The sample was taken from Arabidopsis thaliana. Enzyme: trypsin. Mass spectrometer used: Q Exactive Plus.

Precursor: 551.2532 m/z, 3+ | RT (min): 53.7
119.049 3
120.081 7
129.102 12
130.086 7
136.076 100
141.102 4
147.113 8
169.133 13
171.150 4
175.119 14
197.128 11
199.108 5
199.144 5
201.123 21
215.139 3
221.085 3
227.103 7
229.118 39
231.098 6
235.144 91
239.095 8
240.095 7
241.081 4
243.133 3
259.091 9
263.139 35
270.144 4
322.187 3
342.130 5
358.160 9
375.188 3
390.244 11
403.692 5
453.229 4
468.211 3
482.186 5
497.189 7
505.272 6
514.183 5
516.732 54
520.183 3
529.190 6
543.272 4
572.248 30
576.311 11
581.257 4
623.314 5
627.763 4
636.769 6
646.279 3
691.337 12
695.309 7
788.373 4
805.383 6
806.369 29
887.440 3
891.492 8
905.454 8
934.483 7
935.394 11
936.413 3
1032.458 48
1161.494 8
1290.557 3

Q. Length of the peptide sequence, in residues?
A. It has 14 residues.

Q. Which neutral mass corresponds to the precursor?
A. A neutral mass of 1650.738 Da follows from (m/z − 1.00728) × 3.

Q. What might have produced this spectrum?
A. YVVEEPEDDADSKR (confident)

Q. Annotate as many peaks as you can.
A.
136.076	imm Y
171.150	internal VV-CO
175.119	y1
199.108	internal EP-CO
199.144	internal VV
201.123	internal VE-CO
227.103	internal EP
229.118	internal VE
231.098	internal EE-CO
235.144	a2
241.081	internal EE-H2O
259.091	internal EE
263.139	b2
342.130	internal PED
358.160	internal VEE
390.244	y3
403.692	y7++
468.211	y8++
505.272	y4
516.732	y9++
572.248	y10-H2O++
576.311	y5
581.257	y10++
636.769	y11-H2O++
691.337	y6
695.309	y12++
806.369	y7
935.394	y8
1032.458	y9
1161.494	y10
1290.557	y11

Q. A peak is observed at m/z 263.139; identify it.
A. For m/z 263.139, the assignment is b2: the first 2 residues (YV), charge 1+.

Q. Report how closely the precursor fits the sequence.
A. Theoretical m/z = 551.2530, thus error = +0.3 ppm.

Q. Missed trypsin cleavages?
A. 1: after K13.